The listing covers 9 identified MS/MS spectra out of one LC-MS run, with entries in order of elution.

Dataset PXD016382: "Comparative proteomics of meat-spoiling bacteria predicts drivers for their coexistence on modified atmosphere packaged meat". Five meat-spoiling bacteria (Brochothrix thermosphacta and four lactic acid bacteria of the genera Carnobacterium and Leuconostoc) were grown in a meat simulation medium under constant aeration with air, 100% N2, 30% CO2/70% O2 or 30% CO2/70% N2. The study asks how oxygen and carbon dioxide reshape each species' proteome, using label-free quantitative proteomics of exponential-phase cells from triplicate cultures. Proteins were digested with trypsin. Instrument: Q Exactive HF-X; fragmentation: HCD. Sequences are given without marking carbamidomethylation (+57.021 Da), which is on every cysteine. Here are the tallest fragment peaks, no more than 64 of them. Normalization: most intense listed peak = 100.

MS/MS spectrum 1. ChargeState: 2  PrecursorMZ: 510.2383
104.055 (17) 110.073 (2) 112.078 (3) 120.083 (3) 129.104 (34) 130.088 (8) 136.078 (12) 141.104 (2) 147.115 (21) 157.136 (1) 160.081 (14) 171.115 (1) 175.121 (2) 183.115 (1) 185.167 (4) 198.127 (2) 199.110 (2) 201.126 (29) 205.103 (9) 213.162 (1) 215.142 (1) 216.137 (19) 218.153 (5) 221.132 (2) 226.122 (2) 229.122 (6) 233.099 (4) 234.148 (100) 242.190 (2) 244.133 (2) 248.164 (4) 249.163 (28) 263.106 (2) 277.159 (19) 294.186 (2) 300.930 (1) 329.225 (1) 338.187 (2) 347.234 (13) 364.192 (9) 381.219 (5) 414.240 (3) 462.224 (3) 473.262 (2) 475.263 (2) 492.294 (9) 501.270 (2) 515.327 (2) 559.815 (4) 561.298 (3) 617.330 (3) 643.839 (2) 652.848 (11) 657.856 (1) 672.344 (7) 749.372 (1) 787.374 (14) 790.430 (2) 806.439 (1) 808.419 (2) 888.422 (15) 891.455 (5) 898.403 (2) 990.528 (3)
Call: MTDYQSFK
Reliability: 99%
Could also be: n/a
Monoisotopic mass: 1018.4430 Da
Precursor error: +18.7 ppm
Explained intensity: 36%
Cleavages seen: 6 of 7
Matched peaks:
129.104: y1-H2O+
147.115: y1+
277.159: y2-NH3+
104.055: imm M
888.422: y7+
787.374: y6+
136.078: imm Y
364.192: y3-NH3+
205.103: a2+
130.088: y1-NH3+
672.344: y5+
381.219: y3+
233.099: b2+
120.083: imm F
294.186: y2+

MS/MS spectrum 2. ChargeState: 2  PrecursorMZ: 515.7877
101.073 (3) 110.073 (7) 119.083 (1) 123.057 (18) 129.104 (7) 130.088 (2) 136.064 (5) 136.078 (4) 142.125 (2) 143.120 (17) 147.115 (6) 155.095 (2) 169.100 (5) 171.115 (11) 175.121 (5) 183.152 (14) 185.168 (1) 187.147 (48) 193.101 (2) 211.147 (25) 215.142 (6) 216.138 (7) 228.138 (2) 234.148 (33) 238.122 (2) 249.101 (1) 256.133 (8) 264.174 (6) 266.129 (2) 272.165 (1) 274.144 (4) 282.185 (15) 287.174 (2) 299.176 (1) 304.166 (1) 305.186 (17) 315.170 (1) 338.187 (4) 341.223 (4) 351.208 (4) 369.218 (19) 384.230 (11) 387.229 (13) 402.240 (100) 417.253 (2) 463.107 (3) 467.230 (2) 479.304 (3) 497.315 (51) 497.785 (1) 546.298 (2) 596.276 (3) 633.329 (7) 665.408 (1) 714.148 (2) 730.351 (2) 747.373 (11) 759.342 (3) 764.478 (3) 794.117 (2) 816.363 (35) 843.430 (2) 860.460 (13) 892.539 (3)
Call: AVLNSEIER
Reliability: 90%
Could also be: n/a
Monoisotopic mass: 1029.5455 Da
Precursor error: +14.9 ppm
Explained intensity: 12%
Cleavages seen: 7 of 8
Matched peaks:
143.120: a2+
860.460: y7+
747.373: y6+
171.115: b2+
633.329: y5+
175.121: y1+
417.253: y3+
730.351: y6-NH3+
843.430: y7-NH3+
546.298: y4+
304.166: y2+
Likely interfering peptide: TIGYEEYR (2+), giving b2+ 215.142, b3+ 272.165, y2+ 338.187, y3+ 467.230, y4+ 596.276, y5+ 759.342, y6+ 816.363

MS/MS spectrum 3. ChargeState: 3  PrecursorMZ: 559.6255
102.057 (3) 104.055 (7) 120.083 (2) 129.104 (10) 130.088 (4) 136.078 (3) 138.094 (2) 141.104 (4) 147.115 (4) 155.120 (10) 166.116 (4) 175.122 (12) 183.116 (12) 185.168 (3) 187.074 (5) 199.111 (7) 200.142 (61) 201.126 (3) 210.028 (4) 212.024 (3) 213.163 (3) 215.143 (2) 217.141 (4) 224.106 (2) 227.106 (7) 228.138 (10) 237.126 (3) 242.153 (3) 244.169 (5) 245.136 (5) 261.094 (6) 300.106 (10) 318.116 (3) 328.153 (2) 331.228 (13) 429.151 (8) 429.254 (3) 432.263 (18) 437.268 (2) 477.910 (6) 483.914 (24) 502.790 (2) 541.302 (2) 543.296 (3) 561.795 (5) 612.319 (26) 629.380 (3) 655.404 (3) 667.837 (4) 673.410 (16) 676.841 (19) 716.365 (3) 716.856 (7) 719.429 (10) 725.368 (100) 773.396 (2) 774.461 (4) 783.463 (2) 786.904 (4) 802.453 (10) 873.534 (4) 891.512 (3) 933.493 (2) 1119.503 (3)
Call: NLPETYNAQSLDRR
Reliability: 90%
Could also be: n/a
Monoisotopic mass: 1675.8278 Da
Precursor error: +16.0 ppm
Explained intensity: 61%
Cleavages seen: 6 of 13
Matched peaks:
725.368: y12++
200.142: a2+
612.319: y10++
483.914: y12+++
676.841: y11++
331.228: y2+
183.116: internal-SL-H2O
175.122: y1+
228.138: b2+
227.106: internal-PE
199.111: internal-PE-CO
716.856: y12-NH3++
561.795: y9++
166.116: y2++
667.837: y11-H2O++
102.057: imm E
136.078: imm Y
716.365: y12-H2O++
201.126: internal-SL
773.396: y13-NH3++
328.153: internal-PET

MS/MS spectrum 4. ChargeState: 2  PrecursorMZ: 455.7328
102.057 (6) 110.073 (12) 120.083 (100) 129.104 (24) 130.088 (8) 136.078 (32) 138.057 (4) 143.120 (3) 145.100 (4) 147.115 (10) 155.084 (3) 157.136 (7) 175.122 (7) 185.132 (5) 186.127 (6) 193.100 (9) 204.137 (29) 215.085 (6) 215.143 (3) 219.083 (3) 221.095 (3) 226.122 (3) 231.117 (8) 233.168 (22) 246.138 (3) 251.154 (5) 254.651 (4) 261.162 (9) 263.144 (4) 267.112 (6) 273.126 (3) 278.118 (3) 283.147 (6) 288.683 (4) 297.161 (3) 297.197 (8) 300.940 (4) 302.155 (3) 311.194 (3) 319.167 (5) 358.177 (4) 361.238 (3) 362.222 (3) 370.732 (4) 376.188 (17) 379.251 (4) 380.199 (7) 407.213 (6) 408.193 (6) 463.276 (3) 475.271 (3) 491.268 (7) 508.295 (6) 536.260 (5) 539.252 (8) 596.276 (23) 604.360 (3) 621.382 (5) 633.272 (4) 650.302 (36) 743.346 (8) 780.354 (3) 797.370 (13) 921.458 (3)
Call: LFNETMR
Reliability: 98%
Could also be: n/a
Monoisotopic mass: 909.4378 Da
Precursor error: +14.5 ppm
Explained intensity: 38%
Cleavages seen: 5 of 6
Matched peaks:
120.083: imm F
650.302: y5+
233.168: a2+
797.370: y6+
261.162: b2+
175.122: y1+
102.057: imm E
407.213: y3+
536.260: y4+
633.272: y5-NH3+
358.177: b3-NH3+
780.354: y6-NH3+
Likely interfering peptide: KLHELFGYGDGK (3+), giving y1+ 147.115, y2+ 204.137, y3+ 319.167, y4+ 376.188, b3+ 379.251, b4+ 508.295, y5+ 539.252, y6+ 596.276, b5+ 621.382, y7+ 743.346

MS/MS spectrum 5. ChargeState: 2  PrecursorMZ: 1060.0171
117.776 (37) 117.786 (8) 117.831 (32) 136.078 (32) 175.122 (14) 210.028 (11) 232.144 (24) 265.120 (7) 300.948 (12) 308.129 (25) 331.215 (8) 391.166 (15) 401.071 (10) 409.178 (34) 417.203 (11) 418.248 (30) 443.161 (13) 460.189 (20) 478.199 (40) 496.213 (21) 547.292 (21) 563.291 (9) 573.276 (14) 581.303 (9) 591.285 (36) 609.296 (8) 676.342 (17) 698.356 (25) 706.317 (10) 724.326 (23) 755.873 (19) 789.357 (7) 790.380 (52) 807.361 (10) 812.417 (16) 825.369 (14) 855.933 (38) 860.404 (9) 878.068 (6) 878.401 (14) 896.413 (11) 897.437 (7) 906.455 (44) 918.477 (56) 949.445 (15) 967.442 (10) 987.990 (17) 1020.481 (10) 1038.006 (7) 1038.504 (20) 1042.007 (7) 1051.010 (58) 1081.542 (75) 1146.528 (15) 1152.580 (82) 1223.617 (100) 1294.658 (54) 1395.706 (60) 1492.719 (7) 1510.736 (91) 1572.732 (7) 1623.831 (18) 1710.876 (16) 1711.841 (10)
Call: SGYTSIDTAAAYKNEESVGR
Reliability: 99%
Could also be: n/a
Monoisotopic mass: 2117.9865 Da
Precursor error: +15.6 ppm
Explained intensity: 82%
Cleavages seen: 18 of 19
Matched peaks:
1223.617: y11+
1510.736: y14+
1152.580: y10+
1081.542: y9+
1395.706: y13+
1051.010: prec-H2O++
918.477: y8+
1294.658: y12+
790.380: y7+
906.455: y17++
478.199: b5-H2O+
855.933: y16++
591.285: b6-H2O+
409.178: b4+
136.078: imm Y
418.248: y4+
698.356: y13++
308.129: b3+
232.144: y2+
724.326: b7+
547.292: y5+
496.213: b5+
755.873: y14++
1623.831: y15+
987.990: y18++
676.342: y6+
812.417: y15++
949.445: b10-H2O+
391.166: b4-H2O+
878.401: b9-H2O+
825.369: b8+
175.122: y1+
896.413: b9+
417.203: internal-TSID
1020.481: b11-H2O+
807.361: b8-H2O+
706.317: b7-H2O+
581.303: a6+
331.215: y3+
609.296: b6+
1492.719: y14-H2O+
265.120: internal-YT
1572.732: b15+

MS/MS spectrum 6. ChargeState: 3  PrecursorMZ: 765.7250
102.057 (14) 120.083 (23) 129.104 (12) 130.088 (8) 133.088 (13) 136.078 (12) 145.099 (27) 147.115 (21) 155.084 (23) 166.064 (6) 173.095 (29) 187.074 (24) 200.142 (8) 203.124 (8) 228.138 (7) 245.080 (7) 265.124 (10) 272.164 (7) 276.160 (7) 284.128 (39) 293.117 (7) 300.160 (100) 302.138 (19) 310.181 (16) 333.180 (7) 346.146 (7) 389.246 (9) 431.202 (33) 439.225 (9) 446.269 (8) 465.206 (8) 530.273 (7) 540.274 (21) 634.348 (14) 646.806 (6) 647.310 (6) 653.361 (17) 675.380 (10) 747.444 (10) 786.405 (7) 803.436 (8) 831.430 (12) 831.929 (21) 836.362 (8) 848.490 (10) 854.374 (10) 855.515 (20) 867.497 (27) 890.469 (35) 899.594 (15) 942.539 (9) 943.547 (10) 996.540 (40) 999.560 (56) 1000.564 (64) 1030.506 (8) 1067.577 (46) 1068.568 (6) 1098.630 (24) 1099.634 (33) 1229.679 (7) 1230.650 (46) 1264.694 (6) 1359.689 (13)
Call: EDVPHFEPLNNLSQTQLADK
Reliability: 90%
Could also be: n/a
Monoisotopic mass: 2294.1179 Da
Precursor error: +15.4 ppm
Explained intensity: 16%
Cleavages seen: 9 of 19
Matched peaks:
890.469: y8+
120.083: imm F
147.115: y1+
102.057: a1+
129.104: y1-H2O+
854.374: b7+
675.380: y6+
803.436: y7+
446.269: y4+
130.088: y1-NH3+
836.362: b7-H2O+
786.405: y7-NH3+
333.180: y3+
245.080: b2+
647.310: b11++ iso1
646.806: b11++
Likely interfering peptide: ATEYAETLLTEYK (2+), giving b2+ 173.095, b3+ 302.138, y2+ 310.181, y3+ 439.225, b4+ 465.206, y4+ 540.274, y5+ 653.361, y7+ 867.497, y8+ 996.540, y9+ 1067.577, y11+ 1359.689

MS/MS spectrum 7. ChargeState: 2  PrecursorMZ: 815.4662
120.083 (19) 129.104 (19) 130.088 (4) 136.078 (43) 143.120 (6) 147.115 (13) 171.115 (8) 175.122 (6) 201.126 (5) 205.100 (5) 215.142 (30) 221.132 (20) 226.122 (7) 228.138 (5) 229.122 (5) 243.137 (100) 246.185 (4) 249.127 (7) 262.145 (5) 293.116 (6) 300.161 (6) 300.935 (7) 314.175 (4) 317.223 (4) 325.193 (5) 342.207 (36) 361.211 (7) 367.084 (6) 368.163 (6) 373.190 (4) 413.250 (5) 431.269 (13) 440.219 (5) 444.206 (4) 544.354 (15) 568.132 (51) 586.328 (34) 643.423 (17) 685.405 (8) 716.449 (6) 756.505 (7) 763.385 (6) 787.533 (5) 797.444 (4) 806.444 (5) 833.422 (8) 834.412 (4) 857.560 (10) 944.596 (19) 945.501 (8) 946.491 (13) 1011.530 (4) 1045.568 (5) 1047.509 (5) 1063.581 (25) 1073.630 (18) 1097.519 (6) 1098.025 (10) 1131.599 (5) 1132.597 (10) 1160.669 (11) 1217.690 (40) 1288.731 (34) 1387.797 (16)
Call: IEVAGSESTIVLNAVK
Reliability: 99%
Could also be: n/a
Monoisotopic mass: 1628.8985 Da
Precursor error: +11.9 ppm
Explained intensity: 55%
Cleavages seen: 14 of 15
Matched peaks:
243.137: b2+
1217.690: y12+
342.207: b3+
1288.731: y13+
215.142: a2+
944.596: y9+
129.104: y1-H2O+
1073.630: y10+
643.423: y6+
1387.797: y14+
544.354: y5+
147.115: y1+
431.269: y4+
1160.669: y11+
857.560: y8+
171.115: internal-VA
685.405: y14-H2O++
756.505: y7+
143.120: internal-VA-CO
300.161: internal-EVA
229.122: internal-EV
228.138: internal-LN
413.250: b4+
201.126: internal-EV-CO
246.185: y2+
317.223: y3+
130.088: y1-NH3+

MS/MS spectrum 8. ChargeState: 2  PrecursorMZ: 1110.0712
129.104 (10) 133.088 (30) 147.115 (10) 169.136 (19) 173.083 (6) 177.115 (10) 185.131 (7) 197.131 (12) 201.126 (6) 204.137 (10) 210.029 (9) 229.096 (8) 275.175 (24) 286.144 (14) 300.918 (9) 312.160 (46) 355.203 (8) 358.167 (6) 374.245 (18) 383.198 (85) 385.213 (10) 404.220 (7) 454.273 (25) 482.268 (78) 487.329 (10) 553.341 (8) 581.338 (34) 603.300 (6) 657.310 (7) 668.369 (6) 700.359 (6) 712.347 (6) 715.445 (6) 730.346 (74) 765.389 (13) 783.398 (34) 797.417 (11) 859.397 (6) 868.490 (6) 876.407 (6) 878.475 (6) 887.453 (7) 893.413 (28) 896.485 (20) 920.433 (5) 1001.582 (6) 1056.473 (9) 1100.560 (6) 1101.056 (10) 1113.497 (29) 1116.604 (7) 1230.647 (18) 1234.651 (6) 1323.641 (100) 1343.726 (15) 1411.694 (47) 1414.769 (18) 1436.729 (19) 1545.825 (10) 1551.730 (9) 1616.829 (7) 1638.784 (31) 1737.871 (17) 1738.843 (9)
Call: INNNFAMALNDTGQEVIVAGK
Reliability: 90%
Could also be: n/a
Monoisotopic mass: 2218.1052 Da
Precursor error: +10.2 ppm
Explained intensity: 17%
Cleavages seen: 13 of 20
Matched peaks:
275.175: y3+
1230.647: y12+
1414.769: y14+
374.245: y4+
1343.726: y13+
129.104: y1-H2O+
147.115: y1+
1101.056: prec-H2O++
1545.825: y15+
487.329: y5+
204.137: y2+
657.310: b6-NH3+
1116.604: y11+
603.300: b5+
1001.582: y10+
876.407: b8+
715.445: y7+

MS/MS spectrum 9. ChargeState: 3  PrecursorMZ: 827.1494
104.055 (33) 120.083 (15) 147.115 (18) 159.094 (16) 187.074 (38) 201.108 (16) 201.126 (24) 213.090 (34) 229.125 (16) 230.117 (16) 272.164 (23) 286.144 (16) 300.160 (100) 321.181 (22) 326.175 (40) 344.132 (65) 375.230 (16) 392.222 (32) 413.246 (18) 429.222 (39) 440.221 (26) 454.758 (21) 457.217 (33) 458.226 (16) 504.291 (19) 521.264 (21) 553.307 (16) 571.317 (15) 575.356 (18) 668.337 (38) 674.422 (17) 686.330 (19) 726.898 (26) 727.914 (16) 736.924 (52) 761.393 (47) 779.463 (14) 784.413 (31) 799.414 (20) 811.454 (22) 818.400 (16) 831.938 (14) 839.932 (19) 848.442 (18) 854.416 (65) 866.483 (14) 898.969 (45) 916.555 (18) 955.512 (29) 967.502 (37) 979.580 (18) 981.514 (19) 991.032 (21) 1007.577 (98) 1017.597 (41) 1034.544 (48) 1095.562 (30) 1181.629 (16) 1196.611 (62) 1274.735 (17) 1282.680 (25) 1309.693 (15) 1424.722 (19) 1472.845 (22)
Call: LDGAAQRVPVPTGSLTELVTVLDK
Reliability: 90%
Could also be: n/a
Monoisotopic mass: 2478.3694 Da
Precursor error: +23.0 ppm
Explained intensity: 24%
Cleavages seen: 10 of 23
Matched peaks:
1007.577: b10+
736.924: y14++
1017.597: y9+
201.126: a2+
811.454: b8+
1472.845: y14+
454.758: b9++
504.291: b10++
979.580: a10+
147.115: y1+
916.555: y8+
1274.735: y12+
674.422: y6+
727.914: y14-H2O++
375.230: y3+
286.144: b3+
Likely interfering peptide: MPDITQIWFEASSK (2+), giving y3+ 321.181, b3+ 344.132, y4+ 392.222, b4+ 457.217, y5+ 521.264, y6+ 668.337, b6+ 686.330, b7+ 799.414, y7+ 854.416, y8+ 967.502, y9+ 1095.562, y10+ 1196.611, y11+ 1309.693, y12+ 1424.722